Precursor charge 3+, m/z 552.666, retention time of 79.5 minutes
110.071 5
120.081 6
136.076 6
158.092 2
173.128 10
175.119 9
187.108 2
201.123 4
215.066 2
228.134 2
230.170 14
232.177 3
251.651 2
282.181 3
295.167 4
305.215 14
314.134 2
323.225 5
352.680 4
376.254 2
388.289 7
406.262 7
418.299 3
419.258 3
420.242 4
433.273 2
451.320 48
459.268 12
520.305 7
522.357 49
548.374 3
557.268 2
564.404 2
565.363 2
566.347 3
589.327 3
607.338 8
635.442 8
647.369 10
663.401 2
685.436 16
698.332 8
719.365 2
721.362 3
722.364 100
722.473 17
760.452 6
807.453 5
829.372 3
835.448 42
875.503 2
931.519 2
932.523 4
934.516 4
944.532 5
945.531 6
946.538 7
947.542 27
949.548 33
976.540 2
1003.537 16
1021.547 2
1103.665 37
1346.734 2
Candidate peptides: {"[+304.2071]-TNSDLVSLAK[+304.2071]": 0.99}
Mods: a TMTpro tag on the N-terminus and a TMTpro tag on K10
Intensity explained: 54%
Backbone bonds with an ion: 9 of 9
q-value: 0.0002
Organism: Mus musculus
Order not fixed by the main ion series: none
Marked peaks: 722.364 b4, 522.357 y2, 451.320 y1, 835.448 b5, 722.473 y4, 1003.537 b7-H2O, 305.215 whole tag, 173.128 int(SL-CO), 635.442 y3, 607.338 b3, 406.262 b1, 520.305 b2, 807.453 a5, 934.516 b6, 201.123 int(SL), 589.327 b3-H2O, 1021.547 b7, 187.108 int(VS)

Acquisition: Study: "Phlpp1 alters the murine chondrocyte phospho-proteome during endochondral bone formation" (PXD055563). The biological material was derived from Mus musculus. Digested with trypsin. The mass spectrometer was Orbitrap Fusion Lumos.